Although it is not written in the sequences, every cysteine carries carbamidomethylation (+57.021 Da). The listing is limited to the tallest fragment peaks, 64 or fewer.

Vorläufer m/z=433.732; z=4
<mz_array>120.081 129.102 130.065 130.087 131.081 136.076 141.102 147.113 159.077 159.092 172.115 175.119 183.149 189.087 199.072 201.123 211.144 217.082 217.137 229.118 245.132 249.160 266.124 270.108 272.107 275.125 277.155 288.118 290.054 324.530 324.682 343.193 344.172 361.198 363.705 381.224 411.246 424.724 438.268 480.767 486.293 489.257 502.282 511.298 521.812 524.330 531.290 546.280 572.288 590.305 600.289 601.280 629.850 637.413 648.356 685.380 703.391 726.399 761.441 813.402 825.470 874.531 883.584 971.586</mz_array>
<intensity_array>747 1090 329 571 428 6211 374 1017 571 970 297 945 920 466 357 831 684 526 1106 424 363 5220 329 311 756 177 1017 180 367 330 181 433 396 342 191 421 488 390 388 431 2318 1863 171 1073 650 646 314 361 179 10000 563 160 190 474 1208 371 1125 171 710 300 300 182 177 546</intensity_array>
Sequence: GTMIASEAPLLHHQVK, highly likely
Formula: C76H126N22O22S | Calculated mass: 1730.9138 Da | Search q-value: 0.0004 | Source protein: Large ribosomal subunit protein uL24m (Mrpl24, Q9CQ06) | Position in protein: 106-121 | Organism: Mus musculus | Neutral mass: 1730.899 Da | Order not shown by the fragments: G1-T2, M3-A5, S6-E7, H13-V15
Assignments:
129.102 y1-H2O
130.087 y1-NH3
131.081 a2
147.113 y1
159.077 b2
270.108 int(ASE-H2O)
272.107 b3-H2O
288.118 int(ASE)
324.530 y8^3+
324.682 y5^2+
381.224 y6^2+
486.293 y8^2+
511.298 y4
521.812 y9^2+
629.850 y11^2+
648.356 y5
726.399 int(PLLHHQ)
761.441 y6
874.531 y7
971.586 y8

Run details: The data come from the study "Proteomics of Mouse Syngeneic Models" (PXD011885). Sample origin: Mus musculus. The sample: strain: 4T1; tumor type: breast cancer; extract: membrane-enriched fraction. Digestion was done with trypsin. Instrument and fragmentation method: Q Exactive, HCD.